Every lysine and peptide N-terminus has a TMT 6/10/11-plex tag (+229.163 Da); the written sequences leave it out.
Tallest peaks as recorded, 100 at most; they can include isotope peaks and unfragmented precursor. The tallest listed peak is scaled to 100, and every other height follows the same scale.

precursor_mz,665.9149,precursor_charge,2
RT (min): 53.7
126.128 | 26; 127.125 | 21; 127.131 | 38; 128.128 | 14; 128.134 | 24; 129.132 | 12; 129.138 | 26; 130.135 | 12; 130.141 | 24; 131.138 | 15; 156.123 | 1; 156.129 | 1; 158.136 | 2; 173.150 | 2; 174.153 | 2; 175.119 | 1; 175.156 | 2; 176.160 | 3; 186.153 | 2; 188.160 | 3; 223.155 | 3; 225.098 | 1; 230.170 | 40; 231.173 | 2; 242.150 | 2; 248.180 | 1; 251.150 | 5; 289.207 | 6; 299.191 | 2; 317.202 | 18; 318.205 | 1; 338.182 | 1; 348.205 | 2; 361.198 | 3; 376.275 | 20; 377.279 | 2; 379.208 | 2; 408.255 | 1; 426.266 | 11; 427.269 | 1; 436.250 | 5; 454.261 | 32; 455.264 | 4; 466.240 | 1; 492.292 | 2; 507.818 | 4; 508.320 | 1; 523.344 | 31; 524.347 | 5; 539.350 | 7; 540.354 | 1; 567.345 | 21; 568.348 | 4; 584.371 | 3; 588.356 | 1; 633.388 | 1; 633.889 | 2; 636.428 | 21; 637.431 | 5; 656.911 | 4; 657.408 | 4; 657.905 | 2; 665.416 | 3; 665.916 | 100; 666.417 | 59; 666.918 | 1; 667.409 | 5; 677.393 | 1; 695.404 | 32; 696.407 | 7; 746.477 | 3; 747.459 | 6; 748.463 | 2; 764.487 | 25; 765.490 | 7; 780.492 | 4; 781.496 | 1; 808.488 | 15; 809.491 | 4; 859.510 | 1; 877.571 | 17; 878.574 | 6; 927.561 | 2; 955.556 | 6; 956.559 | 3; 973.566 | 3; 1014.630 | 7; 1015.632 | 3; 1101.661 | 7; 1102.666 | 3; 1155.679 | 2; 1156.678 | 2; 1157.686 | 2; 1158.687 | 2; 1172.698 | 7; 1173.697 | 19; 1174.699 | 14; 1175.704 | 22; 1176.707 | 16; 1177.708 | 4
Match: SHLQIFK
P(correct): 0.99
Runners-up: none found
Modifications: only the fixed ones; Molecular formula: C57[13C]8H105N13[15N]2O14; Precursor error: -1.7 ppm; Protein match: Maltase A1 (Mal-A1, P07190); Position in protein: 473-479; Precursor neutral mass: 1329.815 Da; Stretches of unproven order: none
Peak identities: 376.275 y1, 523.344 y2, 636.428 y3, 764.487 y4, 877.571 y5, 1014.630 y6, 507.818 y6(2+), 317.202 b1, 454.261 b2, 567.345 b3, 695.404 b4, 348.205 b4(2+), 808.488 b5, 955.556 b6, 746.477 y4-H2O, 747.459 y4-NH3, 436.250 b2-H2O, 677.393 b4-H2O, 289.207 a1, 426.266 a2, 539.350 a3, 667.409 a4, 780.492 a5, 927.561 a6, 656.911 parent-H2O(2+), 665.916 parent(2+), 223.155 int HL-CO, 242.150 int LQ, 251.150 int HL, 379.208 int HLQ, 492.292 int HLQI, 230.170 whole tag, 126.128 reporter, 127.125 reporter, 127.131 reporter, 128.128 reporter, 128.134 reporter, 129.132 reporter, 129.138 reporter, 130.135 reporter, 130.141 reporter, 131.138 reporter, 231.173 whole tag isotope, 318.205 b1 isotope, 377.279 y1 isotope, 427.269 a2 isotope, 455.264 b2 isotope, 508.320 y6(2+) isotope, 524.347 y2 isotope, 540.354 a3 isotope, 568.348 b3 isotope, 637.431 y3 isotope, 657.408 parent-H2O(2+) isotope, 657.905 parent-H2O(2+) 2nd isotope, 666.417 parent(2+) isotope, 666.918 parent(2+) 2nd isotope, 696.407 b4 isotope, 748.463 y4-NH3 isotope, 765.490 y4 isotope, 781.496 a5 isotope, 809.491 b5 isotope, 878.574 y5 isotope, 956.559 b6 isotope, 1015.632 y6 isotope

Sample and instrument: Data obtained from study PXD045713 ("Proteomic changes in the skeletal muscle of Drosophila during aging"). The sample is from Drosophila melanogaster. Sample details: run type: fraction series; strain: w1118; material: thorax (skeletal muscle), male; mixed conditions: age 1 week and 8 weeks; fraction: 10. enzyme=trypsin. Spectra from Orbitrap Fusion, fragmentation method HCD.